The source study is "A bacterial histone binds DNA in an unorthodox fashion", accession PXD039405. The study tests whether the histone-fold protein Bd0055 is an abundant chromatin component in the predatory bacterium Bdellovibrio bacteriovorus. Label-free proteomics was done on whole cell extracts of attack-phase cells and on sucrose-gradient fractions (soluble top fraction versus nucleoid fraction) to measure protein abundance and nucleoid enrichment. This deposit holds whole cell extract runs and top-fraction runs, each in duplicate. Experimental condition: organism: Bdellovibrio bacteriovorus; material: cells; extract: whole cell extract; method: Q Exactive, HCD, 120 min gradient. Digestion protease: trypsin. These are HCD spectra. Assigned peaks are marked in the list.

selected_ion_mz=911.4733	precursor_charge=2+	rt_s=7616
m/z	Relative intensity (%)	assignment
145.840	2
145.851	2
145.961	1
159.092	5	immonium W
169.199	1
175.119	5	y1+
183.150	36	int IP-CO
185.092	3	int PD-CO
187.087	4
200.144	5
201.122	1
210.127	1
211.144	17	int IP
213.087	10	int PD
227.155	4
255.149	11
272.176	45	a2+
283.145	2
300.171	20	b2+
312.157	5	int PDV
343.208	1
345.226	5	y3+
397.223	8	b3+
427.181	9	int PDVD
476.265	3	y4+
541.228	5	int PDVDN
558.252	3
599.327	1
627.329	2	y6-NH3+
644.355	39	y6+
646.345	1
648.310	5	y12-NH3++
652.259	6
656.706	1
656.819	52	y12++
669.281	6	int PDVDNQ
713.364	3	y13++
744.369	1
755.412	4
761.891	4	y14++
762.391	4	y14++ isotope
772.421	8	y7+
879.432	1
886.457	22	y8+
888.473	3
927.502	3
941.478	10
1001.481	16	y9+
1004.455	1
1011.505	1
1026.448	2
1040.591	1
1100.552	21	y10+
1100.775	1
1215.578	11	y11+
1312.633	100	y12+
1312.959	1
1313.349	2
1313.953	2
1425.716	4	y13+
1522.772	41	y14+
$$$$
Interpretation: WIPIPDVDNQPAMGLR
Probability: 0.99
Could also be: -
Monoisotopic mass: 1820.9243 Da
Error: +4.2 ppm
Bonds covered: 12 of 15
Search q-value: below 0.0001
Likely co-fragmented peptide: AGVSADEIDEC[Carbamidomethyl]IM[Oxidation]GEVLTAGVGQAPAR (3+, m/z 911.43): 343.21 (y3+) | 599.33 (y6+) | 755.41 (y8+) | 927.50 (y10+) | 1040.59 (y11+)